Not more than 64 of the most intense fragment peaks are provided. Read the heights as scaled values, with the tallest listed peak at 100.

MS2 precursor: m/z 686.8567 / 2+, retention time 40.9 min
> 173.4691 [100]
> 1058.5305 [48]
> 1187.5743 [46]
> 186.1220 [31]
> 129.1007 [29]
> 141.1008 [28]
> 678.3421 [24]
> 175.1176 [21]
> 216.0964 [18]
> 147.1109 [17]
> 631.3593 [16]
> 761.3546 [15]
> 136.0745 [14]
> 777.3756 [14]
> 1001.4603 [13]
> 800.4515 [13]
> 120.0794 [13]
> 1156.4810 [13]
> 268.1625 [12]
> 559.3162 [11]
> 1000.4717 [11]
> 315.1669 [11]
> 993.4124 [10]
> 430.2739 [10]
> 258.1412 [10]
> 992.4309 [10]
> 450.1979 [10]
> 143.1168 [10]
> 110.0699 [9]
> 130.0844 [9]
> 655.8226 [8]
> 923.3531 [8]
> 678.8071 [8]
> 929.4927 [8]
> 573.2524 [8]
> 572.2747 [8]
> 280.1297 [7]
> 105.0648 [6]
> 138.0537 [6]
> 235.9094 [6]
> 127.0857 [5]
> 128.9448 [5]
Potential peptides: {"(+57.02)-KEEELQEALAR": 0.75, "K(+57.02)EEELQEALAR": 0.15}
Identified fragments, assuming the first: 175.1176 = y_1, 186.1220 = b_1, 315.1669 = b_2, 430.2739 = y_4, 559.3162 = y_5, 573.2524 = b_4, 678.3421 = parent-NH3++, 800.4515 = y_7, 929.4927 = y_8, 1058.5305 = y_9, 1187.5743 = y_10

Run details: The biological material was derived from Labeo rohita. Recorded for this sample: material: intestine tissue; treatment: vehicle (PBS injection); time: 48 hours post infection. The peptides result from digestion with trypsin. The fragmentation method was HCD, and the measurements were made on Orbitrap Fusion.